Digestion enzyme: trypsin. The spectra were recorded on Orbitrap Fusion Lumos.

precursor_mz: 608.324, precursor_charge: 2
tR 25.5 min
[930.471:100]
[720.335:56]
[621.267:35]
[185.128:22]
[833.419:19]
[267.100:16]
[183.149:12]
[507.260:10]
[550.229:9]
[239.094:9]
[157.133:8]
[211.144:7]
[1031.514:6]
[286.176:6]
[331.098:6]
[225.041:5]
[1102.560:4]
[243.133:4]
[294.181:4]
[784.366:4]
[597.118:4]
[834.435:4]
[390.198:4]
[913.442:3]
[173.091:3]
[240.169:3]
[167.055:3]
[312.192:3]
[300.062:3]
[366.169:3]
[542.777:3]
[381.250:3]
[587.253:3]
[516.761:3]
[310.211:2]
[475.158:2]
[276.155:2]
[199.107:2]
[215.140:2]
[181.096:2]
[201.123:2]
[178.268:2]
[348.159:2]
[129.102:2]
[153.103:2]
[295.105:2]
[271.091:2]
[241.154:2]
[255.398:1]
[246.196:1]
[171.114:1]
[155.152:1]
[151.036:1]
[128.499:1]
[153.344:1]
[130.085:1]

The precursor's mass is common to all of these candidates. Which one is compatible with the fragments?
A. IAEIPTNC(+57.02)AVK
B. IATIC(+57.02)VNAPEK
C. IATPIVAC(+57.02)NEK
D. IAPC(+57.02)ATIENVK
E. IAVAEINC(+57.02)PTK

Choice C (IATPIVAC(+57.02)NEK). Matched fragment ions of the b and y series: 3 for A, 6 for B, 11 for C, 3 for D and 3 for E.

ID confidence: high
Assignments:
y2+ 276.155
y3+ 390.198
y4+ 550.229
y5+ 621.267
y6+ 720.335
y7+ 833.419
y8+ 930.471
y9+ 1031.514
y10+ 1102.560
b2+ 185.128
b3+ 286.176
y1-H2O+ 129.102
y1-NH3+ 130.085
y8-NH3+ 913.442
y9-H2O++ 507.260
y10-H2O++ 542.777
a2+ 157.133
VA internal 171.114
AT internal 173.091
TP-H2O internal 181.096
PI-CO internal 183.149
TP internal 199.107
PI internal 211.144
TPI-H2O internal 294.181
PIV internal 310.211
TPI internal 312.192
PIVA internal 381.250
AC(+57.02)NE internal 475.158